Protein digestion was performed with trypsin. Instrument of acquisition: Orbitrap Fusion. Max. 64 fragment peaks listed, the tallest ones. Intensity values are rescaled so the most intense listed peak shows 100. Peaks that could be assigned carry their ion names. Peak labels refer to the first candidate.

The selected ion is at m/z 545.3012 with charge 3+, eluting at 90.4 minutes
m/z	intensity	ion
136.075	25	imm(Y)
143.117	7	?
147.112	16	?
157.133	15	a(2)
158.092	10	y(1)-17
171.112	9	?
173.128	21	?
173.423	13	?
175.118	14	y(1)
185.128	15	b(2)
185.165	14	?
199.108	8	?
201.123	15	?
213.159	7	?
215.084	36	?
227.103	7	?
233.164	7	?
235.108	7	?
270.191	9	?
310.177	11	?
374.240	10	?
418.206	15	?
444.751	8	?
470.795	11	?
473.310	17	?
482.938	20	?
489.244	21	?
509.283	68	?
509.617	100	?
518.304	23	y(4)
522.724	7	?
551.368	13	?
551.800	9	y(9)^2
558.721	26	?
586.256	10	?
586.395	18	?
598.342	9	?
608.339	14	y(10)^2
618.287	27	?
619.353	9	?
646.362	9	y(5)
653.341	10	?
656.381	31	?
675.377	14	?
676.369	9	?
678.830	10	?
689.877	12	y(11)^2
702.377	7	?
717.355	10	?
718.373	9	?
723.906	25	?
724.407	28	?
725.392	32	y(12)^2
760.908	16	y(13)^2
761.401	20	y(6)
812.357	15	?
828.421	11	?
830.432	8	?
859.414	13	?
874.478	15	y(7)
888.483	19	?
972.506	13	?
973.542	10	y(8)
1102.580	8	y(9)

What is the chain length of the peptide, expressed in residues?
Its length is 14 residues.

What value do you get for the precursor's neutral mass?
1632.882 Da = 3 × (m/z − 1.00728).

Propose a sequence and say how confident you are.
IAAYLEVLDQKSQR
Confidence: 99%

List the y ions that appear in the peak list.
y1, y4, y5, y6, y7, y8, y9, y10, y11, y12 and y13.

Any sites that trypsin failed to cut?
1, after K11.

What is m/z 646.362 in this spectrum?
m/z 646.362, ion y(5), the last 5 residues (QKSQR), charge 1+.